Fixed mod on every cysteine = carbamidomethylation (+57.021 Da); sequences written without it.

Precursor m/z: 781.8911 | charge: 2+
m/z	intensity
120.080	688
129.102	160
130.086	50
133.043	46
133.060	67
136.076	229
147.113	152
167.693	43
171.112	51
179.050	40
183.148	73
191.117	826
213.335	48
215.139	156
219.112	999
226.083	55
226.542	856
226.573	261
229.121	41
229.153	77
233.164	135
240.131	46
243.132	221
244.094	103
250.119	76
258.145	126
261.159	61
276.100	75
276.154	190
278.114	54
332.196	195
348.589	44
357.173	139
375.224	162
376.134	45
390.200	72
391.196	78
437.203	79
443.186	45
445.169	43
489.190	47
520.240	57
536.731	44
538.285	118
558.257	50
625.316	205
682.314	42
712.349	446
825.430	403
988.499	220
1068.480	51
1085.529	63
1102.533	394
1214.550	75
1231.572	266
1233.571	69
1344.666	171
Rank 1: AFLENYLSSYVEK 0.99
Modifications: none | Molecular formula: C73H107N15O23 | Monoisotopic mass: 1561.7664 Da | Bonds covered: 11 of 12 | Measured neutral mass: 1561.768 Da
Explained peaks:
| m/z | ion |
|---|---|
| 219.112 | b2 |
| 191.117 | a2 |
| 120.080 | imm(F) |
| 712.349 | y6 |
| 825.430 | y7 |
| 1102.533 | y9 |
| 1231.572 | y10 |
| 136.076 | imm(Y) |
| 243.132 | internal LE |
| 988.499 | y8 |
| 625.316 | y5 |
| 332.196 | b3 |
| 276.154 | y2 |
| 1344.666 | y11 |
| 375.224 | y3 |
| 129.102 | y1-H2O |
| 215.139 | internal LE-CO |
| 147.113 | y1 |
| 357.173 | internal LEN |
| 233.164 | internal FL-CO |
| 258.145 | y2-H2O |
| 538.285 | y4 |
| 244.094 | internal EN |
| 437.203 | internal SSYV |
| 391.196 | internal NYL |
| 250.119 | internal NY-CO |
| 1214.550 | y10-NH3 |
| 390.200 | internal FLE |
| 261.159 | internal FL |
| 520.240 | internal LENY |
| 226.083 | internal EN-H2O |
| 278.114 | internal NY |
| 130.086 | y1-NH3 |
| 558.257 | b5-NH3 |

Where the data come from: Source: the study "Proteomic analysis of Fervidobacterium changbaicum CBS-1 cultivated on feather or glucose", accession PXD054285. The specimen is from Fervidobacterium changbaicum. Proteins were proteolysed with trypsin. Acquired on Orbitrap Exploris 480.